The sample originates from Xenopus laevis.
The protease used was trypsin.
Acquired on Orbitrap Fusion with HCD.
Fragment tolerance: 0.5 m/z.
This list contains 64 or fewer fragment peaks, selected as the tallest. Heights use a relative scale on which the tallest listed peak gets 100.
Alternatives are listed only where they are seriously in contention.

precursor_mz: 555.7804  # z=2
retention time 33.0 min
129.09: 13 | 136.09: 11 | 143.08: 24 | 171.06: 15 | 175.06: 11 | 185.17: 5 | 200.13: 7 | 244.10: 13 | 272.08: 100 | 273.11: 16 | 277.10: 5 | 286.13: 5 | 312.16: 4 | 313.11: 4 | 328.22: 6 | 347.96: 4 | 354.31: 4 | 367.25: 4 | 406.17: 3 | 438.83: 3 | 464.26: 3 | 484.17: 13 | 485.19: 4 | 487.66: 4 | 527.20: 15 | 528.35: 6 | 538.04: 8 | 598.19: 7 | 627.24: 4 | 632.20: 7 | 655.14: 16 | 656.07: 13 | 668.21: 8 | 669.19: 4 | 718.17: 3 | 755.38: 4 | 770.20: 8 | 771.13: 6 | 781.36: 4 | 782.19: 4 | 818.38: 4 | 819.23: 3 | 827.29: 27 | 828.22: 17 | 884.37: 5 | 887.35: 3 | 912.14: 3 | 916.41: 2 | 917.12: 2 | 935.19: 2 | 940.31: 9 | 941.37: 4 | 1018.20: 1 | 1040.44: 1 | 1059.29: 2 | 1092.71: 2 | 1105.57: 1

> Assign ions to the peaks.
175.06 y1 +R, 272.08 y2 +P, 598.19 y5 +PND, 655.14 y6 +G, 328.22 y6++, 770.20 y7 +D, 827.29 y8 +G, 940.31 y9 +L, 527.20 y10++ +L, 171.06 b2 +GL, 484.17 y4-NH3, 143.08 a2, 828.22 y8 isotope, 941.37 y9 isotope

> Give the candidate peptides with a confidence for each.
GLLGDGPNDPR (confident)

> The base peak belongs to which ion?
m/z 272.08 is y2: the last 2 residues (PR), charge 1+.

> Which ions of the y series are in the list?
y1, y2, y5, y6, y7, y8, y9 and y10.

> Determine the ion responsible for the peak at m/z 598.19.
The ion observed at m/z 598.19 is y5. It represents the last 5 residues (PNDPR), charge 1+.